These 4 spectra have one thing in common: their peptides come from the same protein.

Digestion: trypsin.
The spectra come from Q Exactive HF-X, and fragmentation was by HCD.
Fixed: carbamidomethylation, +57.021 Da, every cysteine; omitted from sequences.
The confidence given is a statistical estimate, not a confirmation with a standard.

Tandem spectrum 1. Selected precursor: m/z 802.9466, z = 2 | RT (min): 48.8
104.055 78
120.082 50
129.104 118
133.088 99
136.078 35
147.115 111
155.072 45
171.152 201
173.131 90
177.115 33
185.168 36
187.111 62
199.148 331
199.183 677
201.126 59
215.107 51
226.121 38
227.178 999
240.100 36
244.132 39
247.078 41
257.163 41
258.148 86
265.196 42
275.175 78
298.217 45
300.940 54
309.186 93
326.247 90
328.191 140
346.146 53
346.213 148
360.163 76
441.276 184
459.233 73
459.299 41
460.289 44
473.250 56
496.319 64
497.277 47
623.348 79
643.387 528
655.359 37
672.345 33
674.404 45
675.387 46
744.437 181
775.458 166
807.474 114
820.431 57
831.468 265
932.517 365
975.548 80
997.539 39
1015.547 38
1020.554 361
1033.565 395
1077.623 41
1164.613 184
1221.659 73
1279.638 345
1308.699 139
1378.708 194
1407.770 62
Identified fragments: 147.115 is y1; 275.175 is y2; 346.213 is y3; 459.299 is y4; 643.387 is y6; 744.437 is y7; 831.468 is y8; 932.517 is y9; 1033.565 is y10; 1164.613 is y11; 1279.638 is y12; 1378.708 is y13; 227.178 is b2; 326.247 is b3; 441.276 is b4; 129.104 is y1-H2O; 257.163 is y2-H2O; 258.148 is y2-NH3; 1015.547 is y10-H2O; 655.359 is b6-H2O; 199.183 is a2; 173.131 is internal SL-CO; 187.111 is internal VD-CO; 201.126 is internal SL; 215.107 is internal VD; 247.078 is internal DM; 328.191 is internal LVD; 346.146 is internal VDM; 459.233 is internal LVDM; 497.277 is internal PSLAQ; 104.055 is imm. M
Peptide: ILVDMTTSTPSLAQK 99%

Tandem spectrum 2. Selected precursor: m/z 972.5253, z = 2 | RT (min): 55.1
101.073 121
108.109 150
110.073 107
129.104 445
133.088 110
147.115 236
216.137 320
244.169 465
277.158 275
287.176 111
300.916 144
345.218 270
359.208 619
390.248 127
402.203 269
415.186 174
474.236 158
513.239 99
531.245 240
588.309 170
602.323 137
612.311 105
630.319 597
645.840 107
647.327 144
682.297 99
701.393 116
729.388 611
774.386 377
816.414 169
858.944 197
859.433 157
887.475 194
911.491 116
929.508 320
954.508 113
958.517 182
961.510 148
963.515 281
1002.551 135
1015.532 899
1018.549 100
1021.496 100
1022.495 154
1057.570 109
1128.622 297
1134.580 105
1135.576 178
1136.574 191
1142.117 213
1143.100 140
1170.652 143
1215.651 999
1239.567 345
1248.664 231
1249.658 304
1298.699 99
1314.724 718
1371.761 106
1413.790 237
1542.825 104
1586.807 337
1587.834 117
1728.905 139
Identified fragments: 147.115 is y1; 244.169 is y2; 345.218 is y3; 588.309 is y5; 774.386 is y6; 887.475 is y7; 958.517 is y8; 1015.532 is y9; 1128.622 is y10; 1215.651 is y11; 1314.724 is y12; 1413.790 is y13; 1542.825 is y14; 1728.905 is y16; 216.137 is b2; 287.176 is b3; 402.203 is b4; 531.245 is b5; 630.319 is b6; 729.388 is b7; 816.414 is b8; 929.508 is b9; 1057.570 is b11; 1170.652 is b12; 129.104 is y1-H2O; 513.239 is b5-H2O; 612.311 is b6-H2O; 911.491 is b9-H2O; 602.323 is a6; 701.393 is a7; 963.515 is p-H2O²⁺; 415.186 is internal ADEV; 101.073 is imm. Q
Peptide: SKADEVVSLGAIWQDTPK 99%

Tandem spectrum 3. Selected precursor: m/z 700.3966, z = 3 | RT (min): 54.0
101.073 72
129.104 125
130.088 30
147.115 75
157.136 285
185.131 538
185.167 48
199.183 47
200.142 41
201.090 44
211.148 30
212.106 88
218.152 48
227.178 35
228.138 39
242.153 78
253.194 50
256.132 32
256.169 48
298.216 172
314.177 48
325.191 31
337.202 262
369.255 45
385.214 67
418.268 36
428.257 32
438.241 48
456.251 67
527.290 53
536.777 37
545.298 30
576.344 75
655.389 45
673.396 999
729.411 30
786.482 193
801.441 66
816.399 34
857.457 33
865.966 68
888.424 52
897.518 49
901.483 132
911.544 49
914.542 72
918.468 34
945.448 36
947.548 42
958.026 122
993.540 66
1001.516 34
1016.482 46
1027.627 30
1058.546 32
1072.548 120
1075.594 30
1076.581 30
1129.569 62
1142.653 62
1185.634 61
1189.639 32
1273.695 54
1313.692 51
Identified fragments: 147.115 is y1; 218.152 is y2; 418.268 is y4; 576.344 is y6; 673.396 is y7; 337.202 is y7²⁺; 786.482 is y8; 914.542 is y9; 1027.627 is y10; 1142.653 is y11; 1273.695 is y12; 801.441 is y15²⁺; 865.966 is y16²⁺; 901.483 is y17²⁺; 958.026 is y18²⁺; 993.540 is y19²⁺; 185.131 is b2; 298.216 is b3; 369.255 is b4; 1072.548 is b10; 536.777 is b10²⁺; 1185.634 is b11; 1313.692 is b12; 129.104 is y1-H2O; 130.088 is y1-NH3; 200.142 is y2-H2O; 655.389 is y7-H2O; 897.518 is y9-NH3; 857.457 is y16-NH3²⁺; 157.136 is a2; 201.090 is internal AE; 211.148 is internal LP; 242.153 is internal IQ; 256.132 is internal PGT; 256.169 is internal ALA; 314.177 is internal LAE; 385.214 is internal ALAE; 456.251 is internal PGTSL; 527.290 is internal PGTSLA; 101.073 is imm. Q
Peptide: IALAEAEKMDIQLPGTSLAK 99%

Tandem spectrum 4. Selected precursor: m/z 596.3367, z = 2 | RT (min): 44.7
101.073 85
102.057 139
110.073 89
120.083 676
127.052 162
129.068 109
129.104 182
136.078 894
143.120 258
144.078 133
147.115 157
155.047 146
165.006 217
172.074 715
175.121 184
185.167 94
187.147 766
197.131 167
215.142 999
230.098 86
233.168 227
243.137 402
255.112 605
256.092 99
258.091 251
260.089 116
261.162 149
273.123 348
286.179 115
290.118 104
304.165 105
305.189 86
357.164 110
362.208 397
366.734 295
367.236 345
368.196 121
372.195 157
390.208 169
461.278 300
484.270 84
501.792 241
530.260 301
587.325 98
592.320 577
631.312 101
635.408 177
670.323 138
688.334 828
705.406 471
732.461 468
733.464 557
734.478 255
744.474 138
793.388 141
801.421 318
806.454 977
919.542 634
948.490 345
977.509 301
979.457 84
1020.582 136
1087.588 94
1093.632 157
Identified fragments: 147.115 is y1; 305.189 is y3; 362.208 is y4; 461.278 is y5; 592.320 is y6; 705.406 is y7; 806.454 is y8; 919.542 is y9; 1020.582 is y10; 172.074 is b2; 273.123 is b3; 129.104 is y1-H2O; 501.792 is y10-H2O²⁺; 155.047 is b2-NH3; 255.112 is b3-H2O; 368.196 is b4-H2O; 144.078 is a2; 587.325 is p-H2O²⁺
Peptide: NGTLTIMVGGTK 90%
Looks chimeric with: EIFLGTPEER, 2+, precursor 595.81. Ions: 175.121 is y1; 243.137 is b2; 304.165 is y2; 390.208 is b3; 530.260 is y4; 631.312 is y5; 688.334 is y6; 801.421 is y7; 948.490 is y8

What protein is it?
NAD(P)-dependent oxidoreductase (RAK27_07420, A0AAW9K541, Carnobacterium maltaromaticum).

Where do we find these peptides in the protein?
SKADEVVSLGAIWQDTPK (37-54), ILVDMTTSTPSLAQK (92-106), NGTLTIMVGGTK (132-143), IALAEAEKMDIQLPGTSLAK (245-264).

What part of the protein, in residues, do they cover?
65 of 297 residues, which is 22%.